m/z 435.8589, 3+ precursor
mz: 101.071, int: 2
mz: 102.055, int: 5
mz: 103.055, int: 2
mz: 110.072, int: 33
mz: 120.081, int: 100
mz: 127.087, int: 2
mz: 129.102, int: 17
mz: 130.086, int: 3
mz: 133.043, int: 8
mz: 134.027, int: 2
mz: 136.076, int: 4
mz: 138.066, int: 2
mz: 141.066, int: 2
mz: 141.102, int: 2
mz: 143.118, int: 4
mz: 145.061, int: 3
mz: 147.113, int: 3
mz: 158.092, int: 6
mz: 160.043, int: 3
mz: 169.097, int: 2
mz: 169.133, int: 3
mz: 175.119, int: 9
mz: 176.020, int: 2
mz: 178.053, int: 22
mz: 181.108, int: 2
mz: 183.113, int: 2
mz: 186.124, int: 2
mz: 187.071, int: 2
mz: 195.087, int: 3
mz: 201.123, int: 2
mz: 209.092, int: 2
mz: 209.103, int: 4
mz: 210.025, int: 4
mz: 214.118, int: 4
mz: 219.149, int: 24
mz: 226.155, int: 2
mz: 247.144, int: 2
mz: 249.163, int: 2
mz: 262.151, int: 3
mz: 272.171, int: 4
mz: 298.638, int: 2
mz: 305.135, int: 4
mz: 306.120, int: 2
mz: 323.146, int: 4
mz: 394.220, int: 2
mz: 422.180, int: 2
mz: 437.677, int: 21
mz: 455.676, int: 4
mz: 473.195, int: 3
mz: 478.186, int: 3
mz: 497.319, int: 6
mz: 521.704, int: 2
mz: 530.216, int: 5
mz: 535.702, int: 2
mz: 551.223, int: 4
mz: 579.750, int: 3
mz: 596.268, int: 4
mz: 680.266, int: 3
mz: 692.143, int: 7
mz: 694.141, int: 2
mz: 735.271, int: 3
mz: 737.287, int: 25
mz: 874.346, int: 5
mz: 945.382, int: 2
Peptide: FVNAHGEEC[Carbamidomethyl]SR (99%)
PTMs: carbamidomethylation on C9
Error: -1.5 ppm
Intensity explained: 67%
Cleavages seen: 10 of 10
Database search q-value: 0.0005
Neutral mass: 1304.555 Da
Residues whose order the peaks leave open: none
Peak assignments:
102.055 → imm(E)
110.072 → imm(H)
120.081 → imm(F)
133.043 → imm(C(cam))
158.092 → y1-NH3
175.119 → y1
181.108 → internal AH-CO
186.124 → internal VN-CO
187.071 → internal GE
195.087 → internal HG
209.103 → internal AH
214.118 → internal VN
219.149 → a2
247.144 → b2
262.151 → y2
323.146 → internal NAH
422.180 → y3
437.677 → y7++
473.195 → y8++
521.704 → y9-NH3++
530.216 → y9++
551.223 → y4
579.750 → y10++
680.266 → y5
737.287 → y6
874.346 → y7
945.382 → y8

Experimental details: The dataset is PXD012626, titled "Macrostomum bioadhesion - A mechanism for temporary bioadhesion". The analysed material came from Macrostomum lignano. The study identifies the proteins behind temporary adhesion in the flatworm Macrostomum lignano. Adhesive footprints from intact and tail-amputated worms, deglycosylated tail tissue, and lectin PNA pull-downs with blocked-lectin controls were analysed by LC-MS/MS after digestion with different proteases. Footprint, tail tissue or PNA pull-down proteins reduced (DTT), alkylated (iodoacetamide), digested with trypsin, chymotrypsin, V8, LysC or LysN, ZipTip C18 cleanup; nano-HPLC C18 column coupled to Q Exactive. Experimental condition: strain: DV1; material: adhesive footprints. Digestion protease: trypsin. Which instrument and fragmentation? Q Exactive and HCD.